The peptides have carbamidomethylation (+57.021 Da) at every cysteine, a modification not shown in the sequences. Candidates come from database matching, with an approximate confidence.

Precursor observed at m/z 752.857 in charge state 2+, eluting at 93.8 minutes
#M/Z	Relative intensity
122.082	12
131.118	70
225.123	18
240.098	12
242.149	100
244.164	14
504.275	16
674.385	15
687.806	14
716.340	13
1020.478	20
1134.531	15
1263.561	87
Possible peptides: {"LQENGCEGLRDTL": "90%"}
Modified residues: only the fixed ones
Elemental formula: C60H101N19O24S
Theoretical neutral mass: 1503.6988 Da
Precursor neutral mass: 1503.699 Da
Labelled peaks: 504.28 [y4], 674.39 [y6], 1020.48 [y9], 1134.53 [y10], 1263.56 [y11], 242.15 [b2], 687.81 [y12-NH3^2], 225.12 [b2-NH3]

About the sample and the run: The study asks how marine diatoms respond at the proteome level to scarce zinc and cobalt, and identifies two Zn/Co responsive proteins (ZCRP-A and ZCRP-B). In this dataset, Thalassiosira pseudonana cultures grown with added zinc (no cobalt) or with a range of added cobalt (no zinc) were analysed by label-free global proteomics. The sample: organism: Thalassiosira pseudonana; strain: CCMP1335; material: whole cells; treatment: zinc added (no cobalt); time: log phase; medium: EDTA-buffered trace metal seawater medium. The protease here was trypsin. Instrument for these spectra: Q Exactive.